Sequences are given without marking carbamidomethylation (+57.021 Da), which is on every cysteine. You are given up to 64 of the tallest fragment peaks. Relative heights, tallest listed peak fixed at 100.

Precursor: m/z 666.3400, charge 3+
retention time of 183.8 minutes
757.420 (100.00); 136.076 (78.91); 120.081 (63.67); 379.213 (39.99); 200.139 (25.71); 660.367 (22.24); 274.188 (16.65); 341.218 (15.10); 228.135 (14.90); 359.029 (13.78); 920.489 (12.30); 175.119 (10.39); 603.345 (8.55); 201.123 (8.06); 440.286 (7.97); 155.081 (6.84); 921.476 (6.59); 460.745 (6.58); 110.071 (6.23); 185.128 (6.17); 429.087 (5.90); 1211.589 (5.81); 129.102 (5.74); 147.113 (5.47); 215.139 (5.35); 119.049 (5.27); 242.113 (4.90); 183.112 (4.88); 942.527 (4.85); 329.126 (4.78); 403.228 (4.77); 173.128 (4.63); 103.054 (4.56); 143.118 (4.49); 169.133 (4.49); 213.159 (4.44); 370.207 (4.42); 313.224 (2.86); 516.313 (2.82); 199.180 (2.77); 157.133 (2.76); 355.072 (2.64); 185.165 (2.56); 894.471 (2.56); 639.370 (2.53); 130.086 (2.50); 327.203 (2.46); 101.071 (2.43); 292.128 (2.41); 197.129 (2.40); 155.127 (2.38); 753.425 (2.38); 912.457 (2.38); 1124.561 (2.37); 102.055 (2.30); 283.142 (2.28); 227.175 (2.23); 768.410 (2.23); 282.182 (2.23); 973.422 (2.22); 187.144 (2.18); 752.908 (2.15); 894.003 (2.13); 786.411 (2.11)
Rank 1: NLLVCSVSGFYPGSIEVR, 90%
Modifications: only the fixed ones
Theoretical neutral mass: 1996.0088 Da
Mass error: -5.3 ppm
Intensity explained: 79%
Fragment assignments:
102.055  immonium E
120.081  immonium F
136.076  immonium Y
155.081  int PG
173.128  int SI-CO
175.119  y1+
183.112  int SI-H2O
185.165  int LV-CO
199.180  int LL-CO
200.139  a2+
201.123  int SI
213.159  int LV
227.175  int LL
228.135  b2+
242.113  int PGS
274.188  y2+
292.128  int SGF
313.224  a3+
341.218  b3+
370.207  y7-H2O++
379.213  y7++
403.228  y3+
440.286  b4+
460.745  y8++
516.313  y4+
603.345  y5+
660.367  y6+
757.420  y7+
768.410  b7-H2O+
786.411  b7+
912.457  b9-H2O+
920.489  y8+

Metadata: Species sampled: Homo sapiens. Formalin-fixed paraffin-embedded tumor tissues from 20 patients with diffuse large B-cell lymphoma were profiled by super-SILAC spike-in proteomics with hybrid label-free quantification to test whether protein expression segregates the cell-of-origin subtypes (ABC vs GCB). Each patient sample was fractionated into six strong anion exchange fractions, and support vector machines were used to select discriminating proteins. Sample conditions: material: formalin-fixed paraffin-embedded tumor tissue; clinical group: diffuse large B-cell lymphoma; mixed: patient tumor and super-SILAC cell line standard; extract: tryptic peptides, strong anion exchange fractionation. MS2 fragmentation method: HCD.